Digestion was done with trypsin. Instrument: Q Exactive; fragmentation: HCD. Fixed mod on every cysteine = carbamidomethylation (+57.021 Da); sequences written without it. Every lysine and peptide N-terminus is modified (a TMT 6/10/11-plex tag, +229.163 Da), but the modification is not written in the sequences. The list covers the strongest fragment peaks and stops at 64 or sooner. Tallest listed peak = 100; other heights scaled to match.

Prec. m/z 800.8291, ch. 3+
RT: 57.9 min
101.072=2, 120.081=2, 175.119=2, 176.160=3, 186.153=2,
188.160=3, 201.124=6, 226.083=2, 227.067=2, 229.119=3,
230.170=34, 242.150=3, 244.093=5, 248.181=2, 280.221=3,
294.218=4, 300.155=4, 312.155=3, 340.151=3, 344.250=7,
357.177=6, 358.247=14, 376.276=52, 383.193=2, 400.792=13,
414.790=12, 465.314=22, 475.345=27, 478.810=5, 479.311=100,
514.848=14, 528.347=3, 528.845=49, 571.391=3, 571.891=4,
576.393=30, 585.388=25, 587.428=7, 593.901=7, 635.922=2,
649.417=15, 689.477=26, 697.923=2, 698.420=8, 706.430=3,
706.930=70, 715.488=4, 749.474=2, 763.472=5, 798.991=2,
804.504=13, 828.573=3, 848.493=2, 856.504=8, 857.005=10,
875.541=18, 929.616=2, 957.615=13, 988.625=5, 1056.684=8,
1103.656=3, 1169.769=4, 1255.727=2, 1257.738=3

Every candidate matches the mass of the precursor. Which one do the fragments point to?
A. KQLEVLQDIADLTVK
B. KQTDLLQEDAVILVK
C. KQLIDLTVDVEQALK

Select A (KQLEVLQDIADLTVK). For the b and y ions, the match counts are 25 for A, 7 for B and 13 for C.

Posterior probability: 99%
Assigned peaks:
ion	m/z
y1	376.276
y2	475.345
y3	576.393
y4	689.477
y5	804.504
y6	875.541
y7	988.625
y8	1103.656
b1	587.428
b1²⁺	294.218
b2	715.488
b2²⁺	358.247
b3	828.573
b3²⁺	414.790
b4	957.615
b4²⁺	479.311
b5	1056.684
b5²⁺	528.845
b6	1169.769
b6²⁺	585.388
b7²⁺	649.417
b8²⁺	706.930
b9²⁺	763.472
b10²⁺	798.991
b11²⁺	856.504
b8-H2O²⁺	697.923
b8-NH3²⁺	698.420
a4	929.616
internal TV	201.124
internal EV	229.119
internal QL	242.150
internal QD	244.093
internal DIA	300.155
internal LQD	357.177
imm Q	101.072
tag ion	230.170
b11²⁺ 13C	857.005